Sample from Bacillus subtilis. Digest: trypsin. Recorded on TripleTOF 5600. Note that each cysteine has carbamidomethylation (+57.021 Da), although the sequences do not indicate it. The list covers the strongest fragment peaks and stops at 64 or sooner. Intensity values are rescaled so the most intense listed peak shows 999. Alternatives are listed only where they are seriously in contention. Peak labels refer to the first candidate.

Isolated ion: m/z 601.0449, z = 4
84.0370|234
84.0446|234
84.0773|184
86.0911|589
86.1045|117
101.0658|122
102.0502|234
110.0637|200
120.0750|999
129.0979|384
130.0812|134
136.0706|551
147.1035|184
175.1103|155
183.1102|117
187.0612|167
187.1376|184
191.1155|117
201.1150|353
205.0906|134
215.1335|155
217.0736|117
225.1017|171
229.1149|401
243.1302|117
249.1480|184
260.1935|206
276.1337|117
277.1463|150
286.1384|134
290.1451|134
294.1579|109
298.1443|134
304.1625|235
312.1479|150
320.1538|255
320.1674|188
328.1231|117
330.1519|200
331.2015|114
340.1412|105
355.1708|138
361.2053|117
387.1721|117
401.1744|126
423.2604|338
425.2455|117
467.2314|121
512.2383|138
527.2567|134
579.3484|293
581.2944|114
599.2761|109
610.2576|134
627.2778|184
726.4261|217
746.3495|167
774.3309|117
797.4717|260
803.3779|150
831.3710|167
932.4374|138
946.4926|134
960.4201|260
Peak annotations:
84.0446,imm E-H2O
229.1149,b2
260.1935,y2
423.2604,y3
425.2455,b4-H2O
527.2567,b9++
579.3484,y5
627.2778,b17+++
726.4261,y6
Candidates, best first:
1. VETLSDHRDMSFGEAFGVYIK - probable, 90%
Formula: C107H161N27O34S | Explained intensity: 17% | Backbone bonds with an ion: 7 of 20 | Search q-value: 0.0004 | Neutral mass: 2400.150 Da